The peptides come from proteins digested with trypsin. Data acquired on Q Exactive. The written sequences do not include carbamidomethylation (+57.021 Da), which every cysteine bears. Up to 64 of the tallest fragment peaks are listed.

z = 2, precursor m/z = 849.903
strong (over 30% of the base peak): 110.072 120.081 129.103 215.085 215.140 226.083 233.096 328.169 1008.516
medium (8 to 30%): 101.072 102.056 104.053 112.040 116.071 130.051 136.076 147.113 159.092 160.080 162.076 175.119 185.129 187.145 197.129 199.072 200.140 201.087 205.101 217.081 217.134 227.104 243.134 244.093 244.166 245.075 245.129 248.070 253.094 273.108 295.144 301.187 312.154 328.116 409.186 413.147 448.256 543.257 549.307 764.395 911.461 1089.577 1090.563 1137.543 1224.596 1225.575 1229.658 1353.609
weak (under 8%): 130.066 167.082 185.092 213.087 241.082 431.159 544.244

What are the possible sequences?
MTIESEPFSQTFGPK
Probability: 99%
Runners-up: none in contention

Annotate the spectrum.
101.072 immonium Q, 102.056 immonium E, 104.053 immonium M, 120.081 immonium F, 129.103 y1-H2O, 147.113 y1, 187.145 internal TI-CO, 197.129 internal TI-H2O, 199.072 internal ES-H2O, 205.101 a2, 215.085 b2-H2O, 215.140 internal TI, 217.081 internal ES, 217.134 internal PF-CO, 227.104 internal EP, 233.096 b2, 243.134 internal IE, 244.166 y2, 245.129 internal PF, 301.187 y3, 328.169 b3-H2O, 448.256 y4, 544.244 b5-H2O, 549.307 y5, 764.395 y7, 911.461 y8, 1008.516 y9, 1224.596 y11